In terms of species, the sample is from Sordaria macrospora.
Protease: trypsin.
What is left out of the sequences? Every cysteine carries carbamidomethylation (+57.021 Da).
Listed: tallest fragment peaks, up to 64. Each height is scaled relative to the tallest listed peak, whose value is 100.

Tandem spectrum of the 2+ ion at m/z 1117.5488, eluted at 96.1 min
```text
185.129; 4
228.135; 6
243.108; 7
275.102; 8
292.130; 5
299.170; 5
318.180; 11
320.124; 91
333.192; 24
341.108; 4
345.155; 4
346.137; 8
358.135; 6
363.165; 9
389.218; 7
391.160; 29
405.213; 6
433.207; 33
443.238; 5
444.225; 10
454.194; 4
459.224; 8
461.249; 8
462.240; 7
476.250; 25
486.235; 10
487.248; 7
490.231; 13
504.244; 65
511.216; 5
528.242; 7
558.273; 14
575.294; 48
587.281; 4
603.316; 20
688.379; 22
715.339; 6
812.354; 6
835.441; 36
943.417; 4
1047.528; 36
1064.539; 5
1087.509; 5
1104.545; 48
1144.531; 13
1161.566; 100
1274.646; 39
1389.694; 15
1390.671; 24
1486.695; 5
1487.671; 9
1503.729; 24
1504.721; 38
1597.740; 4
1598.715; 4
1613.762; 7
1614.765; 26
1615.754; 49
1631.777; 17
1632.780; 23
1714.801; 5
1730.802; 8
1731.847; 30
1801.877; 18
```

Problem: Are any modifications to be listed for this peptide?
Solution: Nope.

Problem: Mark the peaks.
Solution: y_2 +WK 333.192 | y_3 +Q 461.249 | y_4 +N 575.294 | y_5 +L 688.379 | y_6 +F 835.441 | y_8 +PD 1047.528 | y_9 +G 1104.545 | y_10 +G 1161.566 | y_11 +L 1274.646 | y_12 +D 1389.694 | y_13 +N 1503.729 | y_14 +Q 1631.777 | y_16 +AV 1801.877 | b_3 +DGF 320.124 | b_4 +I 433.207 | b_5 +A 504.244 | b_6 +V 603.316 | y_3-18 443.238 | y_3-17 444.225 | y_4-17 558.273 | y_9-17 1087.509 | y_10-17 1144.531 | y_13-17 1486.695 | y_14-18 1613.762 | y_14-17 1614.765 | b_5-18 486.235 | b_9-17 943.417 | a_3 292.130 | a_4 405.213 | a_5 476.250 | int IA 185.129 | int VQ 228.135 | int QN 243.108 | int AVQ 299.170 | int GFI 318.180 | int QND 358.135 | int GFIA 389.218 | int DFLN 490.231 | int PDFLN 587.281 | int PDFLNQ 715.339 | y_13 iso1 1504.721 | y_14 iso1 1632.780

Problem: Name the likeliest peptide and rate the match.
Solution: DGFIAVQNDLGGPDFLNQWK [0.99]